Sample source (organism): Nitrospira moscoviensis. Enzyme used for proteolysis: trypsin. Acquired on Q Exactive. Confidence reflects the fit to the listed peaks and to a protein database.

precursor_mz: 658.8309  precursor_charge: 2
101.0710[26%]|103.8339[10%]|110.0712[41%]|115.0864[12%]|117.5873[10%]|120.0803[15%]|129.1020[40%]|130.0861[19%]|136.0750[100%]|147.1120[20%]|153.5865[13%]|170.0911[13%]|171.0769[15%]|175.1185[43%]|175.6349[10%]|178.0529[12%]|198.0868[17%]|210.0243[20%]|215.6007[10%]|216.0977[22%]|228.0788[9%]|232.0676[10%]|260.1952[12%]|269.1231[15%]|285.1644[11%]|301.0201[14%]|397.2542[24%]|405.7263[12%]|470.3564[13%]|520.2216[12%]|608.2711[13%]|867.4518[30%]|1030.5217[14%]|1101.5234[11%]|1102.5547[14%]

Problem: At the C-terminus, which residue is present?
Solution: Lysine, written K.

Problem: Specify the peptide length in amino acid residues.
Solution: A total of 12 residues.

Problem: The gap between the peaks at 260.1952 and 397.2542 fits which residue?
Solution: Between the peaks lies a gap of 137.0590, matching histidine (H), for which the residue mass is 137.0589.

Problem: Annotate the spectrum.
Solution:
m/z 101.0710: a(1)
m/z 110.0712: imm(H)
m/z 129.1020: y(1)-H2O
m/z 130.0861: y(1)-NH3
m/z 136.0750: imm(Y)
m/z 147.1120: y(1)
m/z 198.0868: b(2)-H2O
m/z 216.0977: b(2)
m/z 260.1952: y(2)
m/z 269.1231: b(3)-H2O
m/z 397.2542: y(3)
m/z 405.7263: y(7)++
m/z 520.2216: b(10)-H2O++
m/z 867.4518: y(8)
m/z 1030.5217: y(9)

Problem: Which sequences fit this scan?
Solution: QSAYGGLDQHLK
Estimated confidence: 99%